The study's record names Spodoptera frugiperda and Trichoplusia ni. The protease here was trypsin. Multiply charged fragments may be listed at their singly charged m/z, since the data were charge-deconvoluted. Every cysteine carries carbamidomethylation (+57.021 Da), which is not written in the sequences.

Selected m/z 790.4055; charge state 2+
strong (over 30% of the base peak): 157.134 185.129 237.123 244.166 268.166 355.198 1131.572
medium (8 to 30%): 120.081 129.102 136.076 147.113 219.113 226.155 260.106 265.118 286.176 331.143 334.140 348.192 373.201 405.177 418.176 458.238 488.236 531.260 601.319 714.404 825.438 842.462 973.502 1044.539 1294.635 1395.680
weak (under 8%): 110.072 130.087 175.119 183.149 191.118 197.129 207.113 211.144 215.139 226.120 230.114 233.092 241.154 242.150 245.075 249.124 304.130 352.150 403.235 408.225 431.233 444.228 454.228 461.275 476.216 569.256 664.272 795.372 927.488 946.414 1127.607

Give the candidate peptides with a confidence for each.
AITYSAMQIIDEPK
Confidence in the match: secure

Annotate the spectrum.
129.10	y1-H2O
130.09	y1-NH3
136.08	immonium Y
147.11	y1
157.13	a2
185.13	b2
197.13	int IT-H2O
215.14	int IT
226.16	y2-H2O
237.12	int TY-CO
242.15	int QI
244.17	y2
245.08	int DE
260.11	int MQ
265.12	int TY
268.17	b3-H2O
286.18	b3
331.14	int AMQ
334.14	int TYS-H2O
352.15	int TYS
355.20	y3-H2O
418.18	int SAMQ
431.23	b4-H2O
444.23	int AMQI
488.24	y4
601.32	y5
714.40	y6
825.44	y7-NH3
842.46	y7
973.50	y8
1044.54	y9
1131.57	y10
1294.64	y11
1395.68	y12

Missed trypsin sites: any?
There are none.

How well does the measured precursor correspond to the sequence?
Referenced to the computed m/z of 790.4054, the error is +0.1 ppm.

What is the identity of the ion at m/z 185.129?
m/z 185.129, ion b2, the first 2 residues (AI), charge 1+.

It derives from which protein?
Protein archease-like (LOC118262741, A0A2H1WEF7, Spodoptera frugiperda), residues 134 to 147; it is shared, with other genes numbering 1.